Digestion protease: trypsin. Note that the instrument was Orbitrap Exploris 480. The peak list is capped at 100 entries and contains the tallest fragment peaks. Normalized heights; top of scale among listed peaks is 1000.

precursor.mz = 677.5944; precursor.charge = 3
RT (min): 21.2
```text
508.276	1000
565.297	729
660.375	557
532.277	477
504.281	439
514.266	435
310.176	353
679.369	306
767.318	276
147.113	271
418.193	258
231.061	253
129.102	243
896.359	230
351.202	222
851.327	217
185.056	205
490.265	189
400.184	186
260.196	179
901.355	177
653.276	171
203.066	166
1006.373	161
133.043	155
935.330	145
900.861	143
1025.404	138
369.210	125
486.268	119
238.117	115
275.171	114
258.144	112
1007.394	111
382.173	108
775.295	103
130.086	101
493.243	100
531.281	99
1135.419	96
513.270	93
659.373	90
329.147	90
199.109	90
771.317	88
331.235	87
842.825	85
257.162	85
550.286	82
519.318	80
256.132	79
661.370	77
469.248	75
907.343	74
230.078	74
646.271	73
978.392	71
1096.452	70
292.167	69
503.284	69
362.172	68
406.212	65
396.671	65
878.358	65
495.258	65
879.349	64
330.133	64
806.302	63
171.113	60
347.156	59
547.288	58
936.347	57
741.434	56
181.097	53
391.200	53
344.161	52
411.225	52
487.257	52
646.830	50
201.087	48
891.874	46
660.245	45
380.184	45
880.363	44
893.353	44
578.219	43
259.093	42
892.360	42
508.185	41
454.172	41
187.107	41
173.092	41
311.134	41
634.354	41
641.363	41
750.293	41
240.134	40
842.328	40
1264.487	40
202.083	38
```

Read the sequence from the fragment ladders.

Precursor m/z = 677.5944, charge = 3+, neutral mass = 2029.761 Da.

Reading the y ions from the C-terminus, with water plus a proton (19.018) as the start:
y1 147.113: +128.095 = K
y2 275.171: +128.058 = Q
y3 406.212: +131.041 = M
y4 493.243: +87.031 = S
y5 653.276: +160.033 = C(+57.02)
y6 767.318: +114.042 = N
y7 896.359: +129.041 = E
y8 1025.404: +129.045 = E
y9 1096.452: +71.048 = A
From the end of the y ladder to the whole peptide (MH+): 934.32 = an unassigned stretch

b series from the N-terminal end, starting value H+ (1.007):
b2 231.061: +230.054 = possibly D + D
b3 330.133: +99.072 = V
b5 646.271: +316.138 = a gap that could be C(+57.02) + R
b6 775.295: +129.024 = E
b7 935.330: +160.035 = C(+57.02)
b8 1006.373: +71.043 = A
b9 1135.419: +129.046 = E

Sequence with mass gaps: [230.054 Da]V[316.138 Da]EC[Carbamidomethyl]AEENC[Carbamidomethyl]SMQK.

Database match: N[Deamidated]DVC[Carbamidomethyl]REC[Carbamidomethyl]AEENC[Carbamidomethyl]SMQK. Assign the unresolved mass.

230.054: N[Deamidated]D, 230.054 by calculation
316.138: C[Carbamidomethyl]R, 316.132 by calculation
Its calculated mass is 2029.760 Da, and the precursor gives 2029.761.

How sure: 0.98
Ion assignments: y1-H2O at 129.102; y1-NH3 at 130.086; imm(C(cam)) at 133.043; y1 at 147.113; a2 at 203.066; b2 at 231.061; y4-H2O^2+ at 238.117; y2-H2O at 257.162; y2-NH3 at 258.144; y2 at 275.171; b3 at 330.133; y3 at 406.212; y4 at 493.243; b5 at 646.271; y5 at 653.276; y6-NH3 at 750.293; y6 at 767.318; y12^2+ at 771.317; b6 at 775.295; y13-H2O^2+ at 842.328; y13-NH3^2+ at 842.825; y13^2+ at 851.327; y7-H2O at 878.358; y7-NH3 at 879.349; y14-NH3^2+ at 892.360; y7 at 896.359; y14^2+ at 900.861; a7 at 907.343; b7 at 935.330; b8 at 1006.373; y8-H2O at 1007.394; y8 at 1025.404; y9 at 1096.452; b9 at 1135.419